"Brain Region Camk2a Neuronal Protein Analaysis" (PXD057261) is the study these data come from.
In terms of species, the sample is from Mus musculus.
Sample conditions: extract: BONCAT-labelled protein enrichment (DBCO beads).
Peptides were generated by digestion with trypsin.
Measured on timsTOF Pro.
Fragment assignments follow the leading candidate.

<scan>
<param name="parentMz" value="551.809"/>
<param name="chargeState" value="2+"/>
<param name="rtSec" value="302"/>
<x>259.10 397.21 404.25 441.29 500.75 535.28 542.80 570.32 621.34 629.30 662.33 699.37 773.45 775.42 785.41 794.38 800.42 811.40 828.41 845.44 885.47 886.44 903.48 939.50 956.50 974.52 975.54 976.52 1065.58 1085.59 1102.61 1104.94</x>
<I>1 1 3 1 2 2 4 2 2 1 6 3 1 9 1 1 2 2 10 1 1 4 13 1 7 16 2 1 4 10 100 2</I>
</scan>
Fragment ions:
404.25,y3
542.80,p-H2O^2
570.32,b5
662.33,y5
699.37,b6
775.42,y6
800.42,a7
828.41,b7
885.47,y7-H2O
886.44,y7-NH3
903.48,y7
956.50,b8
974.52,y8
1102.61,p
Rank 1: KAQIEEEKK
Confidence: 99%
Alternative assignments: none close
Modified residues: none
Elemental formula: C47H83N13O17
Calculated monoisotopic mass: 1101.6030 Da
Explained intensity: 82%
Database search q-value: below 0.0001
Source protein: N-alpha-acetyltransferase 15, NatA auxiliary subunit (Naa15, Q80UM3)
Residues: 605-613
Stretches of unproven order: none